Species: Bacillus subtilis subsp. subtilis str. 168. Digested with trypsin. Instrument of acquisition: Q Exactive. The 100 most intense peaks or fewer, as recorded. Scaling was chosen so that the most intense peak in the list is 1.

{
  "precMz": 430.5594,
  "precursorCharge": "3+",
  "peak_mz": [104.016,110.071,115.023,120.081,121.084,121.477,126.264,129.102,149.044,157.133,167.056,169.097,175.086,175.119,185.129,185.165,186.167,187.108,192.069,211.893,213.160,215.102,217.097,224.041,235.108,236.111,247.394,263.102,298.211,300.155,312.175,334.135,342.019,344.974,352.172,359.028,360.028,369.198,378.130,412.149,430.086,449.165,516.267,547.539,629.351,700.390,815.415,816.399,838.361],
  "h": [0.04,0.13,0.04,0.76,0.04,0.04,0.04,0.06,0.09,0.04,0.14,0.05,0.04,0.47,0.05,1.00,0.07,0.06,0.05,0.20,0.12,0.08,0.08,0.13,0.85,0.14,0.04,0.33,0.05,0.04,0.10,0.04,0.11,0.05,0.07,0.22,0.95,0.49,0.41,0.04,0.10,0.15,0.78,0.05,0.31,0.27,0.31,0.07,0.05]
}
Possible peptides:
1. LVDFDALFGHR (firm, 99%)
Modifications: none | Chemical formula: C60H88N16O16 | Precursor mass error: -0.0 ppm | Explained intensity: 72% | Protein: Phosphopentomutase (drm, P46353) | Organism: Bacillus subtilis | Precursor neutral mass: 1288.656 Da | Specificity: one end was not made by the enzyme | Order taken from the database: L1-V2, D3-F4
Annotation: 110.071 [Imm-H], 120.081 [Imm-F], 121.084 [Imm-F iso1], 157.133 [internal AL-CO], 175.119 [y1+], 185.129 [internal AL], 185.165 [a2+], 186.167 [a2+ iso1], 187.108 [internal VD-CO], 213.160 [b2+], 215.102 [internal VD], 235.108 [internal DF-CO], 236.111 [internal DF-CO iso1], 263.102 [internal DF], 300.155 [internal DAL], 312.175 [y2+], 352.172 [y3-NH3+], 369.198 [y3+], 378.130 [internal DFD], 449.165 [internal DFDA], 516.267 [y4+], 629.351 [y5+], 700.390 [y6+], 815.415 [y7+]